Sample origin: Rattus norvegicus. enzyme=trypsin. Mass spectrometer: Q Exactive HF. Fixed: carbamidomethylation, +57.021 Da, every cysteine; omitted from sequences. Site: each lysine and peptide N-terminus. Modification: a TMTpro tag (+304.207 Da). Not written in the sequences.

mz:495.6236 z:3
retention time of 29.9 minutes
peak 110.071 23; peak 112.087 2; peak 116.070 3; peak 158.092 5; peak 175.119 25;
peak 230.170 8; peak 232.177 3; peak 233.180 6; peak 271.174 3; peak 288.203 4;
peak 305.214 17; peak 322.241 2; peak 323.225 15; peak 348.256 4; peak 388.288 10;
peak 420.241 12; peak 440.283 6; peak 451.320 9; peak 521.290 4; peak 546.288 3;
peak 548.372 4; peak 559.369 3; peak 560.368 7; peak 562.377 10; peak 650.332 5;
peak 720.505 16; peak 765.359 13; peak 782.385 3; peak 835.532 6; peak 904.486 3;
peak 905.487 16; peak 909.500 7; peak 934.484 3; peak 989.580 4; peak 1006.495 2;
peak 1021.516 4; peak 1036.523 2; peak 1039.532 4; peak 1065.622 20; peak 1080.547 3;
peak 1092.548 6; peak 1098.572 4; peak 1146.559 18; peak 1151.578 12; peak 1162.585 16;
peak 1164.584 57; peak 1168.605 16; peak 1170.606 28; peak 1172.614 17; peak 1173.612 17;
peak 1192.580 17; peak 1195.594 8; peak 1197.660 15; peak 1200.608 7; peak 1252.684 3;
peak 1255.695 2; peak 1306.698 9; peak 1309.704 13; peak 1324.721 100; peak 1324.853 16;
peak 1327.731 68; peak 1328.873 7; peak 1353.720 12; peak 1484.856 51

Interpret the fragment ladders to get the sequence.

The neutral mass calculated from the precursor m/z 495.6236 and charge 3+ is 1483.849 Da.

y ladder, read from the C-terminal end, beginning with water plus a proton (19.018):
y1 175.119: +156.101 = R
y2 288.203: +113.084 = L/I
y3 720.505: +432.302 = K(+304.21)
y4 835.532: +115.027 = D
y6 1065.622: +230.090 = a gap that may be E + T, or M + V (this step gives no order)
Intact peptide (MH+) less the final y ion: 419.23 = D with the terminal +304.21

b-ion series, N-terminus onward, starting at 1.007 (a proton):
b1 420.241: +419.234 = D with the terminal +304.21
b2 521.290: +101.049 = T
b3 650.332: +129.042 = E
b4 765.359: +115.027 = D
b5 1197.660: +432.301 = K(+304.21)
Between the last b ion and the whole peptide (MH+ - H2O): 269.19 = a gap that may be L/I + R (this step gives no order)

Match: DTEDKLR, calculated mass 1483.849 Da. The mass differences alone cannot distinguish L from I.

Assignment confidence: 0.99
Peak labels: R-NH3 immonium 112.087, y1-NH3 158.092, y1 175.119, y2-NH3 271.174, y2 288.203, cleaved tag 305.214, b1 420.241, b2 521.290, b3 650.332, y3 720.505, b4 765.359, y4 835.532, y6 1065.622, b5 1197.660, p 1484.856